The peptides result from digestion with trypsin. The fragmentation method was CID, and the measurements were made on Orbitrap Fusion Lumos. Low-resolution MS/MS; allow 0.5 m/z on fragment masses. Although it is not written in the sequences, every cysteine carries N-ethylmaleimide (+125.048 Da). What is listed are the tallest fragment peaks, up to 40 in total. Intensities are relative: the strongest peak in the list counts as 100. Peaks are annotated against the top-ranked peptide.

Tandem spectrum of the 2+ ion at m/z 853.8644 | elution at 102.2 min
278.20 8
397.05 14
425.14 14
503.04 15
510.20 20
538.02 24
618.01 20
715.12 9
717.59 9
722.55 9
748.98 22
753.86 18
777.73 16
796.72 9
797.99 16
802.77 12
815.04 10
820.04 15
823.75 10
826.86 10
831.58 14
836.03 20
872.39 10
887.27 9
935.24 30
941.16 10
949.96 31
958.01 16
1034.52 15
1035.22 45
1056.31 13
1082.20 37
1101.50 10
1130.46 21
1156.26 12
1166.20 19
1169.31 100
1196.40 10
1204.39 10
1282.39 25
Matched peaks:
  503.04 y4
  618.01 y5 +D
  748.98 y6 +M
  820.04 y7 +A
  935.24 y8 +D
  1082.20 y9 +F
  1169.31 y10 +S
  1282.39 y11 +I
  715.12 y12^2 +F
  796.72 y13^2 +Y
  425.14 b4
  538.02 b5 +I
  887.27 b8 +SFD
  1204.39 b11 +AMD
  397.05 a4
  510.20 a5
Leading candidate: GGYFISFDAMDGCAK (99%)
Chemical formula: C76H107N17O24S2; Calculated monoisotopic mass: 1705.7116 Da; Error: +1.5 ppm; Explained intensity: 51%; Bond coverage: 10 of 14; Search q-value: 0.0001; Residues the ladder does not order: G12-K15